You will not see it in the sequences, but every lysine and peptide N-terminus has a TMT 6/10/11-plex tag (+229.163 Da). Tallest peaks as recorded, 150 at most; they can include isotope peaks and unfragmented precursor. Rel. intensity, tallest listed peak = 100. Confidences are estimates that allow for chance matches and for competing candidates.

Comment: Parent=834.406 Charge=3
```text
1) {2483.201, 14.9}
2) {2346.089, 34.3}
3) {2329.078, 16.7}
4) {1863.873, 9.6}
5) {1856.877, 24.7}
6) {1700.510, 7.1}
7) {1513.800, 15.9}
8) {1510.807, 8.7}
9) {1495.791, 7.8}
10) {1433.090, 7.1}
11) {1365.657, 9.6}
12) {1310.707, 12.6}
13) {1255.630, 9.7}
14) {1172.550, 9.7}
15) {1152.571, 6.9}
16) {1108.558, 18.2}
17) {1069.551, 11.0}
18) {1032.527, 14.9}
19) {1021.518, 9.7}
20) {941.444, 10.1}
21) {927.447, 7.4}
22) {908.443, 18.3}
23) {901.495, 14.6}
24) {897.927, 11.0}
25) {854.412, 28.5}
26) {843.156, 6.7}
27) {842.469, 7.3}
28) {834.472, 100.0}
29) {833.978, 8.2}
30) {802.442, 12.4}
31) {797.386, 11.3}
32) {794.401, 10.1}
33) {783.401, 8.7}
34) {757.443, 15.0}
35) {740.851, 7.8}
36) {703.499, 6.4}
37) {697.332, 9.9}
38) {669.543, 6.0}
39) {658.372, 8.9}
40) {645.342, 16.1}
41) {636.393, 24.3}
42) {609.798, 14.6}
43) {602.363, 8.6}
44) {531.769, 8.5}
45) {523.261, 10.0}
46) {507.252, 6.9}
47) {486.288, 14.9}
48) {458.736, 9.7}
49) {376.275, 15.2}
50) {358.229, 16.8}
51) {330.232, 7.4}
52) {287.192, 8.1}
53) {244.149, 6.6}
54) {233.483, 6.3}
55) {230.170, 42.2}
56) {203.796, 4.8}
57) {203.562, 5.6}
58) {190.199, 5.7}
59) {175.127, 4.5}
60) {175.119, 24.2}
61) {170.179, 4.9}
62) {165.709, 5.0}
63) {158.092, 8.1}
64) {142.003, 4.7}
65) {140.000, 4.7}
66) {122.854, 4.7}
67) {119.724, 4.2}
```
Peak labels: y1 (175.12), y5 (507.25), y8 (794.40), y9 (908.44), y10 (1021.52), y11 (1108.56), y12 (1255.63), y17 (1856.88), b1 (287.19), b5 (645.34), b7++ (458.74), b8++ (523.26), b11++ (697.33), b12++ (740.85), b13++ (797.39), b14++ (854.41), b15++ (897.93), b16++ (941.44), y1-NH3 (158.09), b16-H2O (1863.87), intact tag (230.17)
What it could be:
#1 GVSGDRDENSFSLNSSISSSAR (prob. 0.99)
Calculated mass: 2500.1993 Da
Matched intensity: 36%
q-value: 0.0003
Protein match: Microtubule-associated protein (MAP2, A0A8P0P833)
Position in protein: 1689-1710
Neutral mass: 2500.196 Da
Residues whose order the peaks leave open: V2-D5, R6-D7, N9-S10, S18-A21

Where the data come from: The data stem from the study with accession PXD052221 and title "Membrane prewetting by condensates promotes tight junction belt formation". Organism(s): Canis lupus familiaris. The proteins had been digested by trypsin. Instrument = Orbitrap Fusion Lumos.